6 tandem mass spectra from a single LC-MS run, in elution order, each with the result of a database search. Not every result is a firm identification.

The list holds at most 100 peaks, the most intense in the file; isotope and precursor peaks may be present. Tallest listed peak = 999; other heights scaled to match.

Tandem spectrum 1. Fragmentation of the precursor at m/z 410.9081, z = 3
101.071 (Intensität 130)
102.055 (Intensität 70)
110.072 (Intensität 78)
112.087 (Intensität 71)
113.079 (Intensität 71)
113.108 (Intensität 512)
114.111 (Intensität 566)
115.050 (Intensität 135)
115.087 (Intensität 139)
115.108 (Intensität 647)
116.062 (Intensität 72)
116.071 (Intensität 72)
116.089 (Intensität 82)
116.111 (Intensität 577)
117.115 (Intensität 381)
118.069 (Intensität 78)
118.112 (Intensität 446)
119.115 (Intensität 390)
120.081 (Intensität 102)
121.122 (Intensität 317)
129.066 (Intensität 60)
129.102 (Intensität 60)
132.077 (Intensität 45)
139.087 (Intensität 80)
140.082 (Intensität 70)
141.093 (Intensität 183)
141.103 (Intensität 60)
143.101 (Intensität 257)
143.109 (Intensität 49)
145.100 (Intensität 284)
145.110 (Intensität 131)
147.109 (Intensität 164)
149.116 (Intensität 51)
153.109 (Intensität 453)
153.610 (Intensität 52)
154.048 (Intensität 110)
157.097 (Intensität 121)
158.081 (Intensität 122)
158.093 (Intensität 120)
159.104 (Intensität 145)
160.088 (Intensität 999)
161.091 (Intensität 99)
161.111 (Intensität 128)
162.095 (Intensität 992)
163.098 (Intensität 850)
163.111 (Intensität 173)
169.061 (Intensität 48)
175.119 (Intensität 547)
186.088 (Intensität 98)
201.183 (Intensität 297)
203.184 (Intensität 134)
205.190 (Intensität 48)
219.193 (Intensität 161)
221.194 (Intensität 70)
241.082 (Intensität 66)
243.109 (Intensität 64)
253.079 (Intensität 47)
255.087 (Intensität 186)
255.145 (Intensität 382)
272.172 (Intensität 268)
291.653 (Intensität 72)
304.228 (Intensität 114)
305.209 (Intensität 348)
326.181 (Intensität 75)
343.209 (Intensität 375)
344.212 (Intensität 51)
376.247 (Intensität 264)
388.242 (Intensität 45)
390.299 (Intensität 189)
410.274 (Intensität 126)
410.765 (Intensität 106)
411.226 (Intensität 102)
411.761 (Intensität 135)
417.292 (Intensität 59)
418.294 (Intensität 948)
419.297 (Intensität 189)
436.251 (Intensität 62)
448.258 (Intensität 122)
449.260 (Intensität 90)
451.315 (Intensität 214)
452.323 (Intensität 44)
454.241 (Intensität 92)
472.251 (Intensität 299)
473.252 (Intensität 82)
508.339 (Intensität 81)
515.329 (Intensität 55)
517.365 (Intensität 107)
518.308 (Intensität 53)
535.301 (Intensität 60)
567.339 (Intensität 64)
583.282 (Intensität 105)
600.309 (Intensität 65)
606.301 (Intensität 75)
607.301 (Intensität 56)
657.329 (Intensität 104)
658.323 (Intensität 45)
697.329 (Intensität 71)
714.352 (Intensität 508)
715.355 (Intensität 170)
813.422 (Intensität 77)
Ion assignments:
imm. Q: 101.071
imm. E: 102.055
imm. R-NH3: 112.087
reporter ion: 113.108
reporter ion: 114.111
reporter ion: 115.108
reporter ion: 116.111
reporter ion: 117.115
reporter ion: 118.112
reporter ion: 119.115
reporter ion: 121.122
y1-NH3: 158.093
y1: 175.119
internal GGQ: 243.109
y2-NH3: 255.145
y2: 272.172
y5-H2O++: 291.653
y3-NH3: 326.181
y3: 343.209
y3 iso1: 344.212
a1: 390.299
b1: 418.294
b1 iso1: 419.297
y4-H2O: 454.241
y4: 472.251
y4 iso1: 473.252
b2: 517.365
y5-NH3: 583.282
y5: 600.309
y6: 657.329
y7-NH3: 697.329
y7: 714.352
y7 iso1: 715.355
y8: 813.422
Best match: [iTRAQ8plex]-IVGGQEAPR (0.99)
Calculated mass: 1229.7035 Da | Precursor mass error: -0.8 ppm | Specificity: one end was not made by the enzyme

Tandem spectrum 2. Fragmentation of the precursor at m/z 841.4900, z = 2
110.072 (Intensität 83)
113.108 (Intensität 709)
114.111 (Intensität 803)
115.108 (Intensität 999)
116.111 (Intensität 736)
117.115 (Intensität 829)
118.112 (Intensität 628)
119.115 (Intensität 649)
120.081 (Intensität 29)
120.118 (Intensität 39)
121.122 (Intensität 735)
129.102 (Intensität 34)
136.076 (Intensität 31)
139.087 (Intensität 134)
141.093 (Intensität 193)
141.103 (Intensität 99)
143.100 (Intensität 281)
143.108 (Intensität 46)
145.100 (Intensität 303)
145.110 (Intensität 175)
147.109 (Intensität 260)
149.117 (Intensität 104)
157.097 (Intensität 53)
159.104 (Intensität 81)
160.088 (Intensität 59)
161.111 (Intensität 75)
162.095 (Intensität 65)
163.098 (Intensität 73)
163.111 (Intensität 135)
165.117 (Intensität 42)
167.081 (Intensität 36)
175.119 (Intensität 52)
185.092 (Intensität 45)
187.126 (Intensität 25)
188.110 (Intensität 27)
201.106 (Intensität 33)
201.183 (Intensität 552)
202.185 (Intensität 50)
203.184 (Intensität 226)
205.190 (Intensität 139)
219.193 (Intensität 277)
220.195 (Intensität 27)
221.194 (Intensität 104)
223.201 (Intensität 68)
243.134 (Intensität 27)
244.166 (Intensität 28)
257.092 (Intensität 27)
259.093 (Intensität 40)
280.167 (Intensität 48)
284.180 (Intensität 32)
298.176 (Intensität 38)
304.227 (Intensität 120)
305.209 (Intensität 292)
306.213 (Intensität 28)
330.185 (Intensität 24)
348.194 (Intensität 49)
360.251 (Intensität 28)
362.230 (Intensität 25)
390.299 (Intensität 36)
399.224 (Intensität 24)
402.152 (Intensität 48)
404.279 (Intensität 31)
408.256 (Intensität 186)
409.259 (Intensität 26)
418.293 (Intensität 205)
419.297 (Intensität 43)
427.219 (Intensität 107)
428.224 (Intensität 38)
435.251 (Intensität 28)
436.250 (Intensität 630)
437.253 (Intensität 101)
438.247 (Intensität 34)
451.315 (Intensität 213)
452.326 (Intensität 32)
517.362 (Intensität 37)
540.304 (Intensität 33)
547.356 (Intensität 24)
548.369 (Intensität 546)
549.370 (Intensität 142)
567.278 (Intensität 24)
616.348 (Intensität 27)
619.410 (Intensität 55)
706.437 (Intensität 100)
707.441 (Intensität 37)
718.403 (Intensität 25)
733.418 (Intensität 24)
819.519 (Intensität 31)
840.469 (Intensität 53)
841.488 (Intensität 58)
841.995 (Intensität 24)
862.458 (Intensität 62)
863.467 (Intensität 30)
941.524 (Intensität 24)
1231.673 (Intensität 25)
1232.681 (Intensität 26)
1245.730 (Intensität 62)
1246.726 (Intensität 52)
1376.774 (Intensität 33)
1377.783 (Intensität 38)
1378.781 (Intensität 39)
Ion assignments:
reporter ion: 113.108
reporter ion: 114.111
reporter ion: 115.108
reporter ion: 116.111
reporter ion: 117.115
reporter ion: 118.112
reporter ion: 119.115
reporter ion: 120.118
reporter ion: 121.122
internal PSL: 298.176
tag ion: 305.209
tag ion iso1: 306.213
a1: 408.256
a1 iso1: 409.259
internal PSLE: 427.219
internal PSLE iso1: 428.224
b1: 436.250
b1 iso1: 437.253
y1: 451.315
internal PSLEI: 540.304
y2: 548.369
y2 iso1: 549.370
y3: 619.410
y4: 706.437
y4 iso1: 707.441
b4: 733.418
y5: 819.519
b5: 862.458
b5 iso1: 863.467
y9: 1245.730
y9 iso1: 1246.726
Best match: [iTRAQ8plex]-MPSLEISAPK[iTRAQ8plex] with an M+1 precursor (0.99)
Calculated mass: 1679.9742 Da | Protein match: Neuroblast differentiation-associated protein AHNAK (AHNAK, Q09666)

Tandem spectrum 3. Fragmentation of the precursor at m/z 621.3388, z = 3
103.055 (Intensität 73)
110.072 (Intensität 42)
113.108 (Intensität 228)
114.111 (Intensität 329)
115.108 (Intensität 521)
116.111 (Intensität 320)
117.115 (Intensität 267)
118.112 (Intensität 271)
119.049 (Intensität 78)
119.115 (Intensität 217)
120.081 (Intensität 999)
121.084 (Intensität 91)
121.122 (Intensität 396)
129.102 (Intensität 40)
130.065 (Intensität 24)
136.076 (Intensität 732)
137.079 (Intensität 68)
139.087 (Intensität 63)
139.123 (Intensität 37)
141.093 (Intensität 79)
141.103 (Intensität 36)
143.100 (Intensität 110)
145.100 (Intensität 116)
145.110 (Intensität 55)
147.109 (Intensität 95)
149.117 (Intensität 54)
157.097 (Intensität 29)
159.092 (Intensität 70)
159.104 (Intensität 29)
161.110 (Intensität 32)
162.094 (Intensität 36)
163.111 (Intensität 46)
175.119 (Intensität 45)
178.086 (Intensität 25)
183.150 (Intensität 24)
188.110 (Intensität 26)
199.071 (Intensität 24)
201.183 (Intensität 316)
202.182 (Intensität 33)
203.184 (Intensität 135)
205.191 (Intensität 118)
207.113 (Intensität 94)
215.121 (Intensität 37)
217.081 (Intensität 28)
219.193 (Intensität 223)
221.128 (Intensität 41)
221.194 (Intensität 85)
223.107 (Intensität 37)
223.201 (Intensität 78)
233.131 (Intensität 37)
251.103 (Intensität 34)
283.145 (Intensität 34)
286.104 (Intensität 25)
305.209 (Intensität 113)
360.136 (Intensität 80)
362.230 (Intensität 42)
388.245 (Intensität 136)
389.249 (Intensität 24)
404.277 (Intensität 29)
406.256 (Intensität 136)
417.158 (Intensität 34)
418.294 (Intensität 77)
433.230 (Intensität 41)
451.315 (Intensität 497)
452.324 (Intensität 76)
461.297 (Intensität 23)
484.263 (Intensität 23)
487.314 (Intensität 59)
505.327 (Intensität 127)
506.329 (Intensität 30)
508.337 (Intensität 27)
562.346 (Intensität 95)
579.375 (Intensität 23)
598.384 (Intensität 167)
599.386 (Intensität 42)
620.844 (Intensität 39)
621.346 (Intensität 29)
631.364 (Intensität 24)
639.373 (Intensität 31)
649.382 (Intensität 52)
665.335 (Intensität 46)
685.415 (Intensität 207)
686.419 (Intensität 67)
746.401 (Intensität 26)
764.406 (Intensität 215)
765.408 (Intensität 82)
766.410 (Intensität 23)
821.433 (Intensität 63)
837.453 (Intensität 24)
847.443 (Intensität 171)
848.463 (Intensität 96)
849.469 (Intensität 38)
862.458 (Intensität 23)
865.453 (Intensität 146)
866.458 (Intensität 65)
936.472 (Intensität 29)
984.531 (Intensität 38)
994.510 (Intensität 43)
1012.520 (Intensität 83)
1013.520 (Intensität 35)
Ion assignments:
reporter ion: 113.108
reporter ion: 114.111
reporter ion: 115.108
reporter ion: 116.111
reporter ion: 117.115
reporter ion: 118.112
reporter ion: 119.115
reporter ion: 121.122
internal VG-CO: 129.102
imm. Y: 136.076
imm. Y iso1: 137.079
internal VG: 157.097
internal DT-H2O: 199.071
internal DT: 217.081
internal YS-CO: 223.107
internal YS: 251.103
tag ion: 305.209
b1: 406.256
y1: 451.315
b2-H2O: 487.314
b2: 505.327
b2 iso1: 506.329
b3: 562.346
y2: 598.384
y2 iso1: 599.386
b4-H2O: 631.364
b4: 649.382
y3: 685.415
y3 iso1: 686.419
b5-H2O: 746.401
b5: 764.406
b5 iso1: 765.408
b5 iso2: 766.410
a6: 837.453
b6-H2O: 847.443
b6: 865.453
b6 iso1: 866.458
a7: 984.531
b7-H2O: 994.510
b7: 1012.520
b7 iso1: 1013.520
Best match: [iTRAQ8plex]-TVGSDTFYSFK[iTRAQ8plex] with an M+2 precursor (0.99)
Calculated mass: 1858.9926 Da | Protein match: Kininogen-1 (KNG1, P01042)

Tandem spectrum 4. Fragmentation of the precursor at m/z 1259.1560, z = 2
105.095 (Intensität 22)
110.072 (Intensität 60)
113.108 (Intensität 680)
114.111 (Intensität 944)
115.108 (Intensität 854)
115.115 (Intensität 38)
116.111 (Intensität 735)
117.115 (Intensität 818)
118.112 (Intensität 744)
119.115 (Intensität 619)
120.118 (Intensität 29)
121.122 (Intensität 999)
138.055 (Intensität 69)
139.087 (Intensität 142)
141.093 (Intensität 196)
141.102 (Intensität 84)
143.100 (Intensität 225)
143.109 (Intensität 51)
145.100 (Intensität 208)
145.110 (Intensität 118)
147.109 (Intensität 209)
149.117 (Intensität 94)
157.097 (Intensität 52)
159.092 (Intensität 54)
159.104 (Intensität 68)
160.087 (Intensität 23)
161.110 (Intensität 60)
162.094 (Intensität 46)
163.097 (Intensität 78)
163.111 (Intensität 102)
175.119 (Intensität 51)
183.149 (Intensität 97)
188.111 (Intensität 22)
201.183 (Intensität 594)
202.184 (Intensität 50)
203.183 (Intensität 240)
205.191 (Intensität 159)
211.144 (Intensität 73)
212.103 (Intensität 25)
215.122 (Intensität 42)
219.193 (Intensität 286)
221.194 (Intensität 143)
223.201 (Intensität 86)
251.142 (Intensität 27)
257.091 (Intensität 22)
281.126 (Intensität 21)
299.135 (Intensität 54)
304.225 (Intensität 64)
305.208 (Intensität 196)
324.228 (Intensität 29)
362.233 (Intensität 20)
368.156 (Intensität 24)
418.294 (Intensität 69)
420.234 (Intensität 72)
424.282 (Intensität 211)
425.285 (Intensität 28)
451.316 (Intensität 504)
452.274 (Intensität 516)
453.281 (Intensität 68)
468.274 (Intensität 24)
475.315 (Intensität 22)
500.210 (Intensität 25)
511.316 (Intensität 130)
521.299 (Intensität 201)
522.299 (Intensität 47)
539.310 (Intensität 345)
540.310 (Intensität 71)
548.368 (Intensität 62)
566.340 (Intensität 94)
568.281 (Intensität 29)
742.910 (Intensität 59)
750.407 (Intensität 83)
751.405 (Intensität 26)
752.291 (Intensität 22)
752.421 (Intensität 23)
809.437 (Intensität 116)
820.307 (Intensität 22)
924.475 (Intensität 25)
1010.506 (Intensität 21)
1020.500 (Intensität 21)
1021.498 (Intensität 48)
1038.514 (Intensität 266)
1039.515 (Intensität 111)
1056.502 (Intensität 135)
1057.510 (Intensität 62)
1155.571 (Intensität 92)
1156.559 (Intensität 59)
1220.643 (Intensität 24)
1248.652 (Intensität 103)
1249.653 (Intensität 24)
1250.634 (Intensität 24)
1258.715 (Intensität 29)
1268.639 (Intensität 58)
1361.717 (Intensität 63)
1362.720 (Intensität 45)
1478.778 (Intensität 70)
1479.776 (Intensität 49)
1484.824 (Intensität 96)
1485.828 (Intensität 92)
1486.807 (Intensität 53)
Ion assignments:
reporter ion: 113.108
reporter ion: 114.111
reporter ion: 115.108
reporter ion: 115.115
reporter ion: 116.111
reporter ion: 117.115
reporter ion: 118.112
reporter ion: 119.115
reporter ion: 120.118
reporter ion: 121.122
imm. W: 159.092
internal SPN: 299.135
tag ion: 305.208
internal PII: 324.228
a1: 424.282
a1 iso1: 425.285
y1: 451.316
b1: 452.274
b1 iso1: 453.281
internal PNSSN: 500.210
a2: 511.316
b2-H2O: 521.299
b2-H2O iso1: 522.299
b2: 539.310
b2 iso1: 540.310
y2: 566.340
b4: 750.407
b4 iso1: 751.405
y3: 752.421
y4: 809.437
b6: 924.475
b7-H2O: 1020.500
b7-NH3: 1021.498
b7: 1038.514
b7 iso1: 1039.515
y6: 1056.502
y6 iso1: 1057.510
y7: 1155.571
a9: 1220.643
b9: 1248.652
b9 iso1: 1249.653
y8-H2O: 1250.634
y8: 1268.639
b10: 1361.717
b10 iso1: 1362.720
y10: 1478.778
y10 iso1: 1479.776
Best match: [iTRAQ8plex]-FSPNSSNPIIVSC[Carbamidomethyl]GWDK[iTRAQ8plex] with an M+1 precursor (0.99)
Calculated mass: 2515.2991 Da | Protein match: Small ribosomal subunit protein RACK1 (RACK1, P63244)

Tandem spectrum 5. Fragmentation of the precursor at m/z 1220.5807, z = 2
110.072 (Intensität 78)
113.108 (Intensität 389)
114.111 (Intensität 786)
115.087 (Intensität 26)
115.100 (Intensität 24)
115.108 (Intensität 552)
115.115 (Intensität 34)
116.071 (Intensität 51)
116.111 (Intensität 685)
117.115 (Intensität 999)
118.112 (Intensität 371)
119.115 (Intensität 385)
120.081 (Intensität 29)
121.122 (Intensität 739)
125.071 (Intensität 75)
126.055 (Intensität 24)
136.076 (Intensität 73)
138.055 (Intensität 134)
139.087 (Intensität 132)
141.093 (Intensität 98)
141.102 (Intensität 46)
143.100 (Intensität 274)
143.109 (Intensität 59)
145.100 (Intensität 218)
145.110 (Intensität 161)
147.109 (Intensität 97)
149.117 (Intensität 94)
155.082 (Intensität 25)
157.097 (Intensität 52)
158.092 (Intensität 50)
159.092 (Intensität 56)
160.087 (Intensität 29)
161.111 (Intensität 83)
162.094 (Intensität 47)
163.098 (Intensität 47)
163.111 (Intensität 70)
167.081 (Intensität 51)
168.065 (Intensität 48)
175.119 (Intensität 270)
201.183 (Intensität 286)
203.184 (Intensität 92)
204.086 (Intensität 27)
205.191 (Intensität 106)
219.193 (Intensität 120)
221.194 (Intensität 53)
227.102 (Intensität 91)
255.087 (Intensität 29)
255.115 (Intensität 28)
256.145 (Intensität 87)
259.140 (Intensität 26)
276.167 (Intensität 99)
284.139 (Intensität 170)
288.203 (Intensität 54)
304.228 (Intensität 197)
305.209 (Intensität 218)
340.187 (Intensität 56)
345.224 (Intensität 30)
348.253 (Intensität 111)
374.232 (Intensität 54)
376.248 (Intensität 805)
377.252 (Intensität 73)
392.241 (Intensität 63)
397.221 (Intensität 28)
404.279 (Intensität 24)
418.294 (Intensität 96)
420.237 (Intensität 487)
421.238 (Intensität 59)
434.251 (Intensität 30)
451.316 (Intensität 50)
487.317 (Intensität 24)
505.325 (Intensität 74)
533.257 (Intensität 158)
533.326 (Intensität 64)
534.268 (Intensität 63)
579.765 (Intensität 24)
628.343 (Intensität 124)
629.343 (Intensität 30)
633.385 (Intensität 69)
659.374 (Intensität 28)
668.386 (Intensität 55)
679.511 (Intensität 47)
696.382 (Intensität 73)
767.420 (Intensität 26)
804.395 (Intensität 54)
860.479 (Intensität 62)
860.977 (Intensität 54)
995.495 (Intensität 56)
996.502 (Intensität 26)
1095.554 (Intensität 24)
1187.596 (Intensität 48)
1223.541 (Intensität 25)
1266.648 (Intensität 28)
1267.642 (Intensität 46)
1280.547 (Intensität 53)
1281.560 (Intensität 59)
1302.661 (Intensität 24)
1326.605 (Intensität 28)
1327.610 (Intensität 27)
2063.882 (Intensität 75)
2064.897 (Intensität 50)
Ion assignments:
reporter ion: 113.108
reporter ion: 114.111
reporter ion: 115.108
reporter ion: 115.115
reporter ion: 116.111
reporter ion: 117.115
reporter ion: 118.112
reporter ion: 119.115
reporter ion: 121.122
imm. Y: 136.076
y1-NH3: 158.092
imm. W: 159.092
y1: 175.119
y2-NH3: 259.140
y2: 276.167
tag ion: 305.209
a1: 348.253
b1: 376.248
b1 iso1: 377.252
internal PWI: 397.221
y4: 533.257
b3: 659.374
y9: 1223.541
y10: 1280.547
y10 iso1: 1281.560
Best match: [iTRAQ8plex]-APWIEQEGPEYWDQETR with an M+2 precursor (0.65)

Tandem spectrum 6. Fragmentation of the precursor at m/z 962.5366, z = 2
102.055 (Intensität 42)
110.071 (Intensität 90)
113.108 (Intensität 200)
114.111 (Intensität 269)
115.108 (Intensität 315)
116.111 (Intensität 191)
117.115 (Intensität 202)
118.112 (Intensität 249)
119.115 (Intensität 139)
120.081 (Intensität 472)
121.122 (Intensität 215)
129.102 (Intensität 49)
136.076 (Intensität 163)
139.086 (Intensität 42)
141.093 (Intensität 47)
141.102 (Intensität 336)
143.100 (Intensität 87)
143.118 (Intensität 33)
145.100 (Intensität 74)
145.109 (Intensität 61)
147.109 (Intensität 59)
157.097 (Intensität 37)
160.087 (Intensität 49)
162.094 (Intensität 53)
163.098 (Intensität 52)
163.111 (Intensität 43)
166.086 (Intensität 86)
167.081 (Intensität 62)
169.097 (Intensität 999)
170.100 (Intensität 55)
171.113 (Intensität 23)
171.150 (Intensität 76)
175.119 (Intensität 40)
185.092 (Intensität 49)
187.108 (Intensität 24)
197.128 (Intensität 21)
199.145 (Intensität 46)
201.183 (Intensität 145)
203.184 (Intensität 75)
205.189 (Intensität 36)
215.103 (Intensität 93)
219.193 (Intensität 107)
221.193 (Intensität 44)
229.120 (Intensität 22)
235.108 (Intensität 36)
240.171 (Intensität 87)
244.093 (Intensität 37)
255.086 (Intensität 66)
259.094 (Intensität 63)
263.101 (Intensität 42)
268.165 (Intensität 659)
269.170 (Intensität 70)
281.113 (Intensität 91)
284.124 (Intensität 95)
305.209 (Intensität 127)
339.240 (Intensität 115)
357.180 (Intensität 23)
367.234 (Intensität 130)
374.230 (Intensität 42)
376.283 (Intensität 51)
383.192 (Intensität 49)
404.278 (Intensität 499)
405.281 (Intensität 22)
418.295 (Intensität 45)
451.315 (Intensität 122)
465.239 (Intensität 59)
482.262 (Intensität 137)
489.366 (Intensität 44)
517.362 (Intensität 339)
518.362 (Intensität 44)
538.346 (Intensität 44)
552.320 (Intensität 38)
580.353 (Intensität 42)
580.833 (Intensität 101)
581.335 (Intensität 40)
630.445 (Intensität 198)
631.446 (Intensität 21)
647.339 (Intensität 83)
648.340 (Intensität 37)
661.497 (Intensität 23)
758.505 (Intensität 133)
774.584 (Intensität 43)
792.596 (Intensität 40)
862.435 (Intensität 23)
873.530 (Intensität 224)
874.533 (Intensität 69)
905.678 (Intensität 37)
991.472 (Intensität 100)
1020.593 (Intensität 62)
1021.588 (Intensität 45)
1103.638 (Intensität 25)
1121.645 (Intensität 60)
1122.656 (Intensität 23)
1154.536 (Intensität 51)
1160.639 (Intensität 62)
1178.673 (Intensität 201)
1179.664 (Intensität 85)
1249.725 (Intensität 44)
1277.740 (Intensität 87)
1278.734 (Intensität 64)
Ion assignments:
reporter ion: 113.108
reporter ion: 114.111
reporter ion: 115.108
reporter ion: 116.111
reporter ion: 117.115
reporter ion: 118.112
reporter ion: 119.115
reporter ion: 121.122
y1: 166.086
y2-H2O: 263.101
internal VPA: 268.165
internal VPA iso1: 269.170
y2: 281.113
tag ion: 305.209
internal VPAV: 367.234
a1: 376.283
b1: 404.278
b1 iso1: 405.281
internal PAVVD: 482.262
a2: 489.366
b2: 517.362
b2 iso1: 518.362
b3: 630.445
b3 iso1: 631.446
y6: 647.339
y6 iso1: 648.340
b4: 758.505
b5: 873.530
b5 iso1: 874.533
b6: 1020.593
b6 iso1: 1021.588
b7-H2O: 1103.638
b7: 1121.645
b7 iso1: 1122.656
b8-H2O: 1160.639
b8: 1178.673
b9: 1277.740
b9 iso1: 1278.734
Best match: [iTRAQ8plex]-VILQDFTGVPAVVDF (0.99)
Calculated mass: 1923.0660 Da | Precursor mass error: -3.8 ppm | Protein match: Cytoplasmic aconitate hydratase (ACO1, P21399) | Specificity: one end was not made by the enzyme

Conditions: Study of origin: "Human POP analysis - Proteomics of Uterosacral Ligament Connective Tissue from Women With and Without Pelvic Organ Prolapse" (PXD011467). Species sampled: Homo sapiens. Sample conditions: material: uterosacral ligament connective tissue. The peptides come from proteins digested with trypsin. Instrument for these spectra: Q Exactive.